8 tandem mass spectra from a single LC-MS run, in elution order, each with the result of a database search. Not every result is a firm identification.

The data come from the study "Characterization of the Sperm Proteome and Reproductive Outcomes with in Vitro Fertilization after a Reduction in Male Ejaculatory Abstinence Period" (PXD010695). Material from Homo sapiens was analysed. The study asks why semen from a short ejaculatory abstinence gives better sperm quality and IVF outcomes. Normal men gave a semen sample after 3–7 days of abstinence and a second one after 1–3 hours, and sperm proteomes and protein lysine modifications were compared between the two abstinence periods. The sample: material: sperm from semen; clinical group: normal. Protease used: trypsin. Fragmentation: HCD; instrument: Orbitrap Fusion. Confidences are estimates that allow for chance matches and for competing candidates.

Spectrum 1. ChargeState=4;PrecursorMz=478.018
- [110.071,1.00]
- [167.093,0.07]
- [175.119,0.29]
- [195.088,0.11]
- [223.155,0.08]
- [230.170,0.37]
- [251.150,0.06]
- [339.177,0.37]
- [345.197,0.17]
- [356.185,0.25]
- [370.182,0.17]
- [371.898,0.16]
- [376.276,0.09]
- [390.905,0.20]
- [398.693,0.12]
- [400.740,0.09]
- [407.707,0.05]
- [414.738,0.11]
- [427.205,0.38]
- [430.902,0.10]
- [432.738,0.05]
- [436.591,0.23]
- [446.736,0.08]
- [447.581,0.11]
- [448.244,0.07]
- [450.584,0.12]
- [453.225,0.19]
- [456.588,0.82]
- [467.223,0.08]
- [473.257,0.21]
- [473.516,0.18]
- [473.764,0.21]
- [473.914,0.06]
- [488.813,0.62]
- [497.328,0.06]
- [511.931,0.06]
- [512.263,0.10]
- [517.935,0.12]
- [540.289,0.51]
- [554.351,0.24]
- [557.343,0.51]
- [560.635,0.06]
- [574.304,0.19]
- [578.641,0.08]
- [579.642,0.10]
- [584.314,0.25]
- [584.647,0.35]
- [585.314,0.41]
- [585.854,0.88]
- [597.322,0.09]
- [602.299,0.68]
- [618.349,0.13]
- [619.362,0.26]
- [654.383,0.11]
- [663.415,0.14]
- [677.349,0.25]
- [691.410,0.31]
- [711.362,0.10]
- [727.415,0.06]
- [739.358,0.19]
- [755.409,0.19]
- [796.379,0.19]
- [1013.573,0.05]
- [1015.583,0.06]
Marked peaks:
* 110.071 = H immonium
* 167.093 = int HG-CO
* 195.088 = int HG
* 230.170 = whole tag
* 345.197 = b1
* 370.182 = b4++
* 371.898 = y5+++
* 376.276 = y1
* 390.905 = y6+++
* 398.693 = b5++
* 430.902 = b7+++
* 436.591 = y7+++
* 467.223 = b6++
* 473.257 = b2
* 473.516 = precursor-H2O++++
* 473.764 = precursor-NH3++++
* 473.914 = b8+++
* 488.813 = y4++
* 511.931 = b9+++
* 512.263 = b9+++ 13C
* 557.343 = y5++
* 574.304 = a3
* 585.854 = y6++
* 602.299 = b3
* 619.362 = y3
* 654.383 = y7++
* 711.362 = a4
* 739.358 = b4
* 796.379 = b5
Best candidate: [TMT6plex]-DQEHGHK[TMT6plex]ENK[TMT6plex] [0.99]
Molecular formula: C73[13C]12H136N21[15N]3O25
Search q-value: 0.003
Organism: Homo sapiens

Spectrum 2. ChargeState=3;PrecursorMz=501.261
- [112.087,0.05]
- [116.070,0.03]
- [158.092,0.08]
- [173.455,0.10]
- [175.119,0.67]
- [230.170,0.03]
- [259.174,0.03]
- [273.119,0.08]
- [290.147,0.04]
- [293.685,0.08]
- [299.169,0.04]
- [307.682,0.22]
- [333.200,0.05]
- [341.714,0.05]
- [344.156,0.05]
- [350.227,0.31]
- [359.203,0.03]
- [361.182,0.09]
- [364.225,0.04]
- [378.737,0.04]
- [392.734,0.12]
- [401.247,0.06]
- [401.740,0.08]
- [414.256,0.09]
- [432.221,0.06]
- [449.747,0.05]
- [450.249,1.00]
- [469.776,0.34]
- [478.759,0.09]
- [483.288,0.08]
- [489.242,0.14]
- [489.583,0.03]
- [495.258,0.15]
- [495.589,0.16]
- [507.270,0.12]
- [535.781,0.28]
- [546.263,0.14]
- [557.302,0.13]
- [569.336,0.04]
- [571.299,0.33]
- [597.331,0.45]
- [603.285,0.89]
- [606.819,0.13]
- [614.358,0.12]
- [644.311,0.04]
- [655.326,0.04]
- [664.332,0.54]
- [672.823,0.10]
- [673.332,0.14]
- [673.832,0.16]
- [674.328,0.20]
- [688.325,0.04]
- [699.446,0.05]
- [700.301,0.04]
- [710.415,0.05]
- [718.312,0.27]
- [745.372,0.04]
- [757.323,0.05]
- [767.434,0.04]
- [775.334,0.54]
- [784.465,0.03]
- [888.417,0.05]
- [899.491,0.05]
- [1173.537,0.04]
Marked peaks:
* 112.087 = R-NH3 immonium
* 158.092 = y1-NH3
* 175.119 = y1
* 230.170 = whole tag
* 273.119 = y2-NH3
* 290.147 = y2
* 299.169 = b4-NH3++
* 307.682 = b4++
* 344.156 = y3-NH3
* 361.182 = y3
* 364.225 = b5++
* 392.734 = b6++
* 432.221 = y4
* 450.249 = b7++
* 478.759 = b8++
* 483.288 = b3-NH3
* 489.242 = y5
* 495.258 = precursor-H2O+++
* 495.589 = precursor-NH3+++
* 507.270 = b9++
* 535.781 = b10++
* 546.263 = y6
* 571.299 = b11++
* 597.331 = b4-NH3
* 603.285 = y7
* 606.819 = b12++
* 614.358 = b4
* 655.326 = b13-H2O++
* 664.332 = b13++
* 700.301 = y8-H2O
* 710.415 = b5-NH3
* 718.312 = y8
* 757.323 = y9-H2O
* 767.434 = b6-NH3
* 775.334 = y9
* 784.465 = b6
* 888.417 = y10
* 899.491 = b7
Best candidate: [TMT6plex]-RGGNIGDGGGAADR [0.99]
Molecular formula: C56[13C]4H101N22[15N]O22
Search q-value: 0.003
Organism: Homo sapiens

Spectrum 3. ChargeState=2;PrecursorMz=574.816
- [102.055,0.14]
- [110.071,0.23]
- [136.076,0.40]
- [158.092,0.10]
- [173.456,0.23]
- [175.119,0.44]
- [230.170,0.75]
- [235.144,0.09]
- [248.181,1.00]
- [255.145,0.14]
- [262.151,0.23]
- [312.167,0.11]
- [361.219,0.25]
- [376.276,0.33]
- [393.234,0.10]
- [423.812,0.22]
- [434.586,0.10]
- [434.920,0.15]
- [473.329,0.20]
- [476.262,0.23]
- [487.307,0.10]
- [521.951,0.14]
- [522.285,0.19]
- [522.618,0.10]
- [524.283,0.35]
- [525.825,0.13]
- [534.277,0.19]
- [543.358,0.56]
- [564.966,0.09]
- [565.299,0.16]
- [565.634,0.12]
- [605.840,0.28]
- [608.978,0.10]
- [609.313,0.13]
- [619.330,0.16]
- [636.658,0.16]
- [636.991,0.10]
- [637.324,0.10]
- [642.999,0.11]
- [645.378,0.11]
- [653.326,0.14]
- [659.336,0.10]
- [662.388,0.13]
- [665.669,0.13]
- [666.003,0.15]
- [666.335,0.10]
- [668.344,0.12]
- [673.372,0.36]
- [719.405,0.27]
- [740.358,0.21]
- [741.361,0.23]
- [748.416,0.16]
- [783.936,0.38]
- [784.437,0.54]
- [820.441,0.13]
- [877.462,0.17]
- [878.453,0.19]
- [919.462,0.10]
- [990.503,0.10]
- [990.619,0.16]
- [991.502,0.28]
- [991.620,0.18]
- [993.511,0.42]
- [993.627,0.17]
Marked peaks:
* 102.055 = E immonium
* 158.092 = y1-NH3
* 175.119 = y1
* 230.170 = whole tag
* 255.145 = y2-NH3
* 312.167 = y3-NH3
* 476.262 = y4
* 487.307 = b3
* 645.378 = a5
* 673.372 = b5
* 820.441 = b6
* 877.462 = b7
Best candidate: [TMT6plex]-GLSGEFGPR [0.80]

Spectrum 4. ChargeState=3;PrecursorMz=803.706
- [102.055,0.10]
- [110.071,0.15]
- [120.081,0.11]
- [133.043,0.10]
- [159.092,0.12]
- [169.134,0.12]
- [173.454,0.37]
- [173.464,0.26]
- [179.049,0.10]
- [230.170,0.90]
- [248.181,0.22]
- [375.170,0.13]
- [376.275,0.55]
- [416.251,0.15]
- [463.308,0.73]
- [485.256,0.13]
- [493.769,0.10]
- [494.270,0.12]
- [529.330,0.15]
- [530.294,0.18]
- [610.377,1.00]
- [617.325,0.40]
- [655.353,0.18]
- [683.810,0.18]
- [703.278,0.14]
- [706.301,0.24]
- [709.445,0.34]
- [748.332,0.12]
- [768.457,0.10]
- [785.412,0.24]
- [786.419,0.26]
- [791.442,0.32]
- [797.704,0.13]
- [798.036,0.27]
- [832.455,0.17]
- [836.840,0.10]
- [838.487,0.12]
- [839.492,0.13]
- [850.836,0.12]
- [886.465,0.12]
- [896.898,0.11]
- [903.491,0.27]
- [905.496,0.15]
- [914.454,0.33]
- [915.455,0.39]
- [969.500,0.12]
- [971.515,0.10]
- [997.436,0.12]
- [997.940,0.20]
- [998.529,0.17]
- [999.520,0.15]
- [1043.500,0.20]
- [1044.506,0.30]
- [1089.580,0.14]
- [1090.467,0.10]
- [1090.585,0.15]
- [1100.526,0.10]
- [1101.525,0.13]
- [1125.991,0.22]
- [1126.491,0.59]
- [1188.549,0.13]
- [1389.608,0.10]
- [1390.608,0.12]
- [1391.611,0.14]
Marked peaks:
* 102.055 = E immonium
* 120.081 = F immonium
* 133.043 = C(cam) immonium
* 159.092 = W immonium
* 230.170 = whole tag
* 376.275 = y1
* 416.251 = b1
* 463.308 = y2
* 530.294 = b2
* 610.377 = y3
* 617.325 = b3
* 683.810 = y10++
* 709.445 = y4
* 748.332 = y11++
* 785.412 = b5
* 797.704 = precursor-H2O+++
* 798.036 = precursor-NH3+++
* 838.487 = y5
* 886.465 = a6
* 896.898 = y14++
* 914.454 = b6
* 915.455 = b6 13C
* 997.436 = y16++
* 997.940 = y16++ 13C
* 1043.500 = b7
* 1100.526 = b8
* 1101.525 = b8 13C
Best candidate: [TMT6plex]-WNSPAEEGSSDC[Carbamidomethyl]EVFSK[TMT6plex] with a sodium ion in place of a proton (+21.982 Da); the site is not settled [0.90]
Organism: Homo sapiens

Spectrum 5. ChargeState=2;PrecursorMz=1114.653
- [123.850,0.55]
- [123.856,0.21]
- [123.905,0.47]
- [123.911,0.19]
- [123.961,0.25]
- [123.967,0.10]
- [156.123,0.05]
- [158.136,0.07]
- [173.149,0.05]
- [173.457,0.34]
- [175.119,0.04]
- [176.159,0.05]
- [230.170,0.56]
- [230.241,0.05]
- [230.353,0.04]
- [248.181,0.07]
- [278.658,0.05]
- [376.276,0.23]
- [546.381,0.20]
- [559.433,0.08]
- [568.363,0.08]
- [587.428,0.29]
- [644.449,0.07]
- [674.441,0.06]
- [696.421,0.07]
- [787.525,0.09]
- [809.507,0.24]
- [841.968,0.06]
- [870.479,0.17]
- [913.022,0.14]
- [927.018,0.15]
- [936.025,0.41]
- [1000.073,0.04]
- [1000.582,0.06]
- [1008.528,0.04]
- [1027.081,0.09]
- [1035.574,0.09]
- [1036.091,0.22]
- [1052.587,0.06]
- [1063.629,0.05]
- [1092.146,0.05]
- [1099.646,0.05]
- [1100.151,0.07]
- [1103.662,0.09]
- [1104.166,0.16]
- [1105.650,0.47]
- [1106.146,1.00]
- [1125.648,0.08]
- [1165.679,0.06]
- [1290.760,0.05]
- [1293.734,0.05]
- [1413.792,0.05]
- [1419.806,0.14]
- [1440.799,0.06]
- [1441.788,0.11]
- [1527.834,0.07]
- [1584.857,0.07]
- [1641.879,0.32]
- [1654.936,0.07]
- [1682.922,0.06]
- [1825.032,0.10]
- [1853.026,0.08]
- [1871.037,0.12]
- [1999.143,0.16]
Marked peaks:
* 230.170 = whole tag
* 376.276 = y1
* 546.381 = y3
* 559.433 = a1
* 587.428 = b1
* 644.449 = b2
* 674.441 = y4
* 787.525 = y5
* 841.968 = b11++
* 870.479 = b12++
* 927.018 = b13++
* 1035.574 = y7-NH3
* 1052.587 = y7
* 1063.629 = b6
* 1105.650 = precursor-H2O++
* 1106.146 = precursor-NH3++
* 1165.679 = y8
* 1290.760 = b8
* 1293.734 = y9
* 1413.792 = a9
* 1440.799 = y10
* 1441.788 = b9
* 1527.834 = y11
* 1584.857 = y12
* 1641.879 = y13
* 1654.936 = a11
* 1682.922 = b11
* 1825.032 = a13
* 1853.026 = b13
Best candidate: [TMT6plex]-K[TMT6plex]GGSFQLNELQGLK[TMT6plex] plus a sodium ion in place of a proton (+21.982 Da), site not determined [0.90]
Organism: Homo sapiens

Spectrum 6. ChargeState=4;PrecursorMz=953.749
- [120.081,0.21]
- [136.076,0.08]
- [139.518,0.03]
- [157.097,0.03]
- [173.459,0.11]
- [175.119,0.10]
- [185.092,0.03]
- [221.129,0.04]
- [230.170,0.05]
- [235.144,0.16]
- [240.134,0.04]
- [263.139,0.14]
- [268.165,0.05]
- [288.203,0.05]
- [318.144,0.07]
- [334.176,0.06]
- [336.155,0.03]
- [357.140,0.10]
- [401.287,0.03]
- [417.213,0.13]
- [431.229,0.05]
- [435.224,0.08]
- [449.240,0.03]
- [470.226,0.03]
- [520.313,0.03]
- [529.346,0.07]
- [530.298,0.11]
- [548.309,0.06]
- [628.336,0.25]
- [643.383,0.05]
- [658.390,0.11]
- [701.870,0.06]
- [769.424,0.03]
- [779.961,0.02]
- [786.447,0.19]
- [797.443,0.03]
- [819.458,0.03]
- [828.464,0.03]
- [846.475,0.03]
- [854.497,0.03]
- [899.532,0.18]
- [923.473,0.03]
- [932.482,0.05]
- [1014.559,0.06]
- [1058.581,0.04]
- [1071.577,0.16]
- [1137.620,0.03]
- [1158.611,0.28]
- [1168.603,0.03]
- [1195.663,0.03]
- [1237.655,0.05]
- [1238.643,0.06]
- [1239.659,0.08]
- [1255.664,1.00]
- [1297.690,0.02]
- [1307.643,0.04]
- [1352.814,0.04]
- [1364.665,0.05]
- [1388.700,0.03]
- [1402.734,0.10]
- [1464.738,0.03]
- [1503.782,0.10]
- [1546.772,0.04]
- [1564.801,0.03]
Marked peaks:
* 120.081 = F immonium
* 136.076 = Y immonium
* 157.097 = int GV
* 175.119 = y1
* 185.092 = int PS
* 230.170 = whole tag
* 235.144 = a2
* 263.139 = b2
* 288.203 = y2
* 318.144 = int YAT-H2O
* 334.176 = b3
* 336.155 = int YAT
* 357.140 = int PSGD
* 401.287 = y3
* 417.213 = b4-H2O
* 435.224 = b4
* 449.240 = int YATI
* 470.226 = int PSGDI
* 520.313 = a5
* 529.346 = y4
* 530.298 = b5-H2O
* 548.309 = b5
* 628.336 = y11++
* 643.383 = b6-H2O
* 658.390 = y5
* 701.870 = y12++
* 769.424 = y6-NH3
* 786.447 = y6
* 828.464 = b8-H2O
* 846.475 = b8
* 899.532 = y7
* 1014.559 = y8
* 1071.577 = y9
* 1137.620 = y18++
* 1158.611 = y10
* 1237.655 = y11-H2O
* 1238.643 = y11-NH3
* 1239.659 = y20++
* 1255.664 = y11
* 1402.734 = y12
* 1503.782 = y13
Best candidate: VYATILNAGTNTDGFK[TMT6plex]EQGVTFPSGDIQEQLIR [0.99]
Molecular formula: C166[13C]4H268N43[15N]O55
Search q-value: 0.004
Organism: Homo sapiens

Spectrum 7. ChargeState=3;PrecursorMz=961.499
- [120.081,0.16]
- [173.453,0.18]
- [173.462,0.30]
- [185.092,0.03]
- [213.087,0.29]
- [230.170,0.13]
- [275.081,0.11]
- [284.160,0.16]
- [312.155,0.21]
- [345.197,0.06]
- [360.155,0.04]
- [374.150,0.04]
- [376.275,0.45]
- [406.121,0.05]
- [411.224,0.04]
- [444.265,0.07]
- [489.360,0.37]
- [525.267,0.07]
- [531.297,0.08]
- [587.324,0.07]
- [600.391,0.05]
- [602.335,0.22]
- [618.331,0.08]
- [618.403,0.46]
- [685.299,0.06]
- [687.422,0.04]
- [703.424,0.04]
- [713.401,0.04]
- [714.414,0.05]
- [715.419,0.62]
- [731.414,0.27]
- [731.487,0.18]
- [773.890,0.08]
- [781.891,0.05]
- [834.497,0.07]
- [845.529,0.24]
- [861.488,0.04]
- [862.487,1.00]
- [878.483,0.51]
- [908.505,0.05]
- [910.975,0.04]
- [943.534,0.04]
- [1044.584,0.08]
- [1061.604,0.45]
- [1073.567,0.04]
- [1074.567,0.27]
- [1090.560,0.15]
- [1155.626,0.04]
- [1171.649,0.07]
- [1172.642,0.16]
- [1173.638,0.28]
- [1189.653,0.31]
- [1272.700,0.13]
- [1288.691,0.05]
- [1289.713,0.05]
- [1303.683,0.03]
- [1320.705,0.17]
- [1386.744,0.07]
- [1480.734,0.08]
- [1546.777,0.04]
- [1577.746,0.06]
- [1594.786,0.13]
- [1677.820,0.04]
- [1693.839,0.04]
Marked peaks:
* 120.081 = F immonium
* 185.092 = int PD-CO
* 213.087 = int PD
* 230.170 = whole tag
* 275.081 = int NC[Carbamidomethyl]
* 312.155 = int PDV
* 345.197 = b1
* 360.155 = int FPD
* 374.150 = int VNC[Carbamidomethyl]
* 376.275 = y1
* 411.224 = int PDVV
* 444.265 = b2
* 489.360 = y2
* 525.267 = int PDVVN
* 531.297 = b3
* 600.391 = y3-H2O
* 602.335 = b4
* 618.403 = y3
* 685.299 = int PDVVNC[Carbamidomethyl]
* 687.422 = a5
* 715.419 = b5
* 731.487 = y4
* 834.497 = a6
* 845.529 = y5
* 862.487 = b6
* 943.534 = y6-NH3
* 1044.584 = y7-NH3
* 1061.604 = y7
* 1074.567 = b8
* 1155.626 = b9-H2O
* 1171.649 = y8-H2O
* 1172.642 = y8-NH3
* 1173.638 = b9
* 1189.653 = y8
* 1272.700 = b10
* 1386.744 = b11
* 1546.777 = b12
Best candidate: [TMT6plex]-DVSALFPDVVNC[Carbamidomethyl]M[Oxidation]QTDNLELK[TMT6plex] [0.40]; else [TMT6plex]-DVSSLFPDVVNC[Carbamidomethyl]MQTDNLELK[TMT6plex] [0.30]

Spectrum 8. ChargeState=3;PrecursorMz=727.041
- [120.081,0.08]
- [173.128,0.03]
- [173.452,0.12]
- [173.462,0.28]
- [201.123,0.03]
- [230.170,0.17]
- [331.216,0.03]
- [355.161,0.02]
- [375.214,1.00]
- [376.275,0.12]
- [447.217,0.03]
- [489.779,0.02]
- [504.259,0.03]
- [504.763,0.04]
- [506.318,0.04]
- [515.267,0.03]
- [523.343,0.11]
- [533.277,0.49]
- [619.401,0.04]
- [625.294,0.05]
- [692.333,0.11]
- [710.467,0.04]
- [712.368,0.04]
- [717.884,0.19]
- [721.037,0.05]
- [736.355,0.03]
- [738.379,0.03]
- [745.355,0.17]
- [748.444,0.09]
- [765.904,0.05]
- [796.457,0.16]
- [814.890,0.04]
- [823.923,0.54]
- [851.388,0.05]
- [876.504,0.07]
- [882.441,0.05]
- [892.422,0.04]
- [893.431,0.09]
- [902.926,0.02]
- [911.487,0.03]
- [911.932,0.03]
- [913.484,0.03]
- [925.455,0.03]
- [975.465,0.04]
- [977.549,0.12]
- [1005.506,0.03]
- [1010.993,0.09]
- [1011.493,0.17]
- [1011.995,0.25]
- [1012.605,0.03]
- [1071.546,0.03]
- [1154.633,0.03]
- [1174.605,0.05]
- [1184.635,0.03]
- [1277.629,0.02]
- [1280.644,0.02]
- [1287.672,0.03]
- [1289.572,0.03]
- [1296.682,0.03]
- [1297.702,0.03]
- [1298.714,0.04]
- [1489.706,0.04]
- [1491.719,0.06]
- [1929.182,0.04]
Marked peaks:
* 120.081 = F immonium
* 230.170 = whole tag
* 331.216 = b1
* 376.275 = y1
* 506.318 = y2-NH3
* 515.267 = b3-H2O
* 523.343 = y2
* 533.277 = b3
* 717.884 = y10++
* 721.037 = precursor-H2O+++
* 745.355 = b5
* 796.457 = y4
* 823.923 = y12++
* 892.422 = b6
* 1005.506 = b7
* 1174.605 = y8
Best candidate: [TMT6plex]-TSDPDFLAAVDSWFK[TMT6plex] + a sodium ion in place of a proton (+21.982 Da) (site open) [0.90]
Organism: Homo sapiens